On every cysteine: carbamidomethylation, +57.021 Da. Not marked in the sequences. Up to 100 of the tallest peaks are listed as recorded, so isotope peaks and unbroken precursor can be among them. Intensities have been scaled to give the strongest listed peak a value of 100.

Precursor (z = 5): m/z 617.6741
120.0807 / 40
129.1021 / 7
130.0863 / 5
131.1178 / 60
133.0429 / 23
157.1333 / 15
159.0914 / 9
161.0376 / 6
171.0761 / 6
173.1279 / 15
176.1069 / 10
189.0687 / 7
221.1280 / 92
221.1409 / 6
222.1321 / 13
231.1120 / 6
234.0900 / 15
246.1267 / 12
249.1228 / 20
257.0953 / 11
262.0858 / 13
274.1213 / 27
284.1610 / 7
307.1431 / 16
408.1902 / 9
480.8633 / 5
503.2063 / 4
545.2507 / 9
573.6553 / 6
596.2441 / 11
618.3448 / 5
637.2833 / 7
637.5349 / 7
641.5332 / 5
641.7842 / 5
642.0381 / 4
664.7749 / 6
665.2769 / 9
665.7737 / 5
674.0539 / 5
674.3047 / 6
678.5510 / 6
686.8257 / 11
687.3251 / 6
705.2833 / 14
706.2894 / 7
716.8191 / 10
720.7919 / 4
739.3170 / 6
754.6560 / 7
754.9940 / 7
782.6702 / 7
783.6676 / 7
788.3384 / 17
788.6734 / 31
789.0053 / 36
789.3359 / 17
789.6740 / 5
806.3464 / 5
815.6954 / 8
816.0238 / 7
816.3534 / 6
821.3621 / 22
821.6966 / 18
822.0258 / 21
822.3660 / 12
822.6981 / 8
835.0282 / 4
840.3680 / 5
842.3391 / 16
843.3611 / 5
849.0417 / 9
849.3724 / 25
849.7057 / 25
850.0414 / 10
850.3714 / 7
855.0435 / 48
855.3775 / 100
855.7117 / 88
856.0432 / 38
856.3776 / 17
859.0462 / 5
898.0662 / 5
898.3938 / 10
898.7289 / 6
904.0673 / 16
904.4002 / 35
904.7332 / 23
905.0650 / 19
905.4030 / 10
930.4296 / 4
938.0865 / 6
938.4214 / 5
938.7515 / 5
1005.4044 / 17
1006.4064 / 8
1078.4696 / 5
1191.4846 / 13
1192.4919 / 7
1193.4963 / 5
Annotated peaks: 307.1431 (y2 +CK); 408.1902 (y3 +T); 545.2507 (y4 +H); 705.2833 (y5 +C); 842.3391 (y6 +H); 1005.4044 (y7 +Y); 503.2063 (y7 2+); 1191.4846 (y8 +W); 596.2441 (y8 2+); 664.7749 (y9 2+ +H); 754.6560 (y16 3+); 788.3384 (y17 3+ +T); 821.3621 (y18 3+ +V); 855.0435 (y19 3+ +T); 904.0673 (y20 3+ +F); 274.1213 (b2 +LC); 129.1021 (y1-H2O); 130.0863 (y1-NH3); 246.1267 (a2); 120.0807 (imm F); 133.0429 (imm C(cam)); 159.0914 (imm W); 665.2769 (y9 2+ M+1); 665.7737 (y9 2+ M+2); 706.2894 (y5 M+1); 754.9940 (y16 3+ M+1); 788.6734 (y17 3+ M+1); 789.0053 (y17 3+ M+2); 789.3359 (y17 3+ M+3); 821.6966 (y18 3+ M+1); 822.0258 (y18 3+ M+2); 822.3660 (y18 3+ M+3); 855.3775 (y19 3+ M+1); 855.7117 (y19 3+ M+2); 856.0432 (y19 3+ M+3); 904.4002 (y20 3+ M+1); 904.7332 (y20 3+ M+2); 905.0650 (y20 3+ M+3); 1006.4064 (y7 M+1); 1192.4919 (y8 M+1); 1193.4963 (y8 M+2)
Plausible peptides:
#1 LCTFTVTQREFMNQHWYHCHTCK	0.99
Mods: only the fixed ones
Error: -2.3 ppm
Bond coverage: 14 of 22
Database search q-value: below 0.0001
Protein's organism: Trichoplusia ni
Neutral mass: 3083.334 Da
Order not shown by the fragments: L1-C2, Q8-Q14, C22-K23

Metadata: The sample derives from Trichoplusia ni. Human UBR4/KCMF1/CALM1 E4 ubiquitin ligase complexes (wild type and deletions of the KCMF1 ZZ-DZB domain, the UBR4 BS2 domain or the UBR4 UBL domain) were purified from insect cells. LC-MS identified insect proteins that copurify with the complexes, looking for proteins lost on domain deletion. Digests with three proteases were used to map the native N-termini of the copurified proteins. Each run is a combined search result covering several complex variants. Sample conditions: strain: High Five cells; material: purified recombinant human UBR4/KCMF1/CALM1 complex with copurified insect proteins; extract: HisTrap affinity and size-exclusion purification. Cleaved with trypsin. Instrument used: Orbitrap Exploris 480. Fragmentation used: HCD.